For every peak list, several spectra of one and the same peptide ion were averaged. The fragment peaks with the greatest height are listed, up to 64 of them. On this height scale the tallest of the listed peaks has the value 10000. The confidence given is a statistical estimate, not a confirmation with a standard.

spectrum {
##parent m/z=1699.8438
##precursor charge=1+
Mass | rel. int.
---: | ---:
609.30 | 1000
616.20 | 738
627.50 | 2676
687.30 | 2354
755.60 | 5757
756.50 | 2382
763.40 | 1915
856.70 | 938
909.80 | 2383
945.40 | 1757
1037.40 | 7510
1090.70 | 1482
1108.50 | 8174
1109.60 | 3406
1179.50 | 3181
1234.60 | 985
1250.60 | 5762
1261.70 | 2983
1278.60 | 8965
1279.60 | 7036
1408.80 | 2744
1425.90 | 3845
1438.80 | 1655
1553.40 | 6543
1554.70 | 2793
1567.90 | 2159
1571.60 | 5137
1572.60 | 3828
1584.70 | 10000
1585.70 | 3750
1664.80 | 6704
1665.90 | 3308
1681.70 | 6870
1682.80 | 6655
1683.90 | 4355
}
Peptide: DISFEAPNAPHVFQK (very high, 99%)
Mods: none
Explained intensity: 53%
From protein: Protein-export protein SecB (secB, P0AG86)
Location: 20-34
Organism: Escherichia coli
Order not shown by the fragments: I2-E5, P7-A9, P10-H11, F13-K15
Assigned peaks:
- y6+, 755.60
- y9+ +PNA, 1037.40
- y10+ +A, 1108.50
- y14+, 1584.70
- b9+, 945.40
- b11+ +PH, 1179.50
- b12+ +V, 1278.60
- a12+, 1250.60
- p-H2O+, 1681.70
- y6+ isotope, 756.50
- y10+ isotope, 1109.60
- b12+ isotope, 1279.60
- y14+ isotope, 1585.70

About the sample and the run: Organism of origin: Escherichia coli. Frag. method: CID. MS2 resolution: low (0.5 m/z tolerance).